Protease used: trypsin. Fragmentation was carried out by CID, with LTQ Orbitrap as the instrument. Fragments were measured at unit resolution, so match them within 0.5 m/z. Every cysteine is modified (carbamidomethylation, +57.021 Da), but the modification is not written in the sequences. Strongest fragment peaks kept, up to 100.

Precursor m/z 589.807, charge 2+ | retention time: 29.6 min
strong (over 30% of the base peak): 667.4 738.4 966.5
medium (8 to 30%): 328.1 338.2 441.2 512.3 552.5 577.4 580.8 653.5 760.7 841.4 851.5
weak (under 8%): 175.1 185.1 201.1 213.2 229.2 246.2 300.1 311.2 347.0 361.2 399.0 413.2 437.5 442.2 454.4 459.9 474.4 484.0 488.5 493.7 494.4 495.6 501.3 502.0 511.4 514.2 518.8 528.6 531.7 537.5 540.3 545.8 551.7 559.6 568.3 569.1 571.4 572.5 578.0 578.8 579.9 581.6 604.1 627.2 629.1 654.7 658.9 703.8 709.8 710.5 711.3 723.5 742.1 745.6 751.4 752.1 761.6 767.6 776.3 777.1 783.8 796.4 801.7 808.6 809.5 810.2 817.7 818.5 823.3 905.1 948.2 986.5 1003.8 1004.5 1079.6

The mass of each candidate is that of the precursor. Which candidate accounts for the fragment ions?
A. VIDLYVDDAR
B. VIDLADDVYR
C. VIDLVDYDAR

B (VIDLADDVYR). Series b and y, matched ions: 16 for A, 19 for B and 14 for C.

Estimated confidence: confident
Matched peaks:
966.5,y8
738.4,y6
667.4,y5
851.5,y7
328.1,b3
338.2,y2
512.3,b5
552.5,y4
441.2,b4
841.4,b8
580.8,precursor-H2O++
185.1,a2
213.2,b2
413.2,a4
437.5,y3
1004.5,b9
442.2,b4 M+1